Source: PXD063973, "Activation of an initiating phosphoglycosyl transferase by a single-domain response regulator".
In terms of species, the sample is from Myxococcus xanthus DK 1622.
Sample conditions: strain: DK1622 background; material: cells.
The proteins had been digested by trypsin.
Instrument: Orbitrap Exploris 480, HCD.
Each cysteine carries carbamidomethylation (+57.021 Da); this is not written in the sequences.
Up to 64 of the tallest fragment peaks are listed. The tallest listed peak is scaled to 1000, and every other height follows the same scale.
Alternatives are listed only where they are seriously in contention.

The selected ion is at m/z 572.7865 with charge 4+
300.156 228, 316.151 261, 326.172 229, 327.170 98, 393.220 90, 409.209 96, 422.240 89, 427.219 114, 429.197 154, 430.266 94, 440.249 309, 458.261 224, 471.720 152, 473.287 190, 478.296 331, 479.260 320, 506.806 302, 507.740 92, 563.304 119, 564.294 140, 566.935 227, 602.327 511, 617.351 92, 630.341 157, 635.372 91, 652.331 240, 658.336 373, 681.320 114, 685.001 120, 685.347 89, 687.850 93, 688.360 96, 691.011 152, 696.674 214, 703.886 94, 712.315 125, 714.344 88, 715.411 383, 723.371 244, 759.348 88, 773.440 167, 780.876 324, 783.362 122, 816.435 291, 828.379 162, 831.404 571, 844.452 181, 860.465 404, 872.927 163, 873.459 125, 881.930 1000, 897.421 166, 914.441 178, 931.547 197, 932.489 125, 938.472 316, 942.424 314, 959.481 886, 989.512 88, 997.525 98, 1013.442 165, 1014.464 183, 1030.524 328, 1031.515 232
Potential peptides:
* TVDPLTTDADEKEHTFELVK 0.99
Precursor mass error: -2.2 ppm | Intensity explained: 31% | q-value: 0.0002 | Measured neutral mass: 2287.117 Da
Labelled peaks: 316.151 -> b3; 326.172 -> int. DPL; 427.219 -> int. DPLT; 630.341 -> y10++; 635.372 -> y5; 658.336 -> y17+++; 687.850 -> y11++; 696.674 -> y18+++; 723.371 -> y12++; 780.876 -> y13++; 831.404 -> y14++; 872.927 -> y15-H2O++; 881.930 -> y15++; 914.441 -> b9; 938.472 -> y16++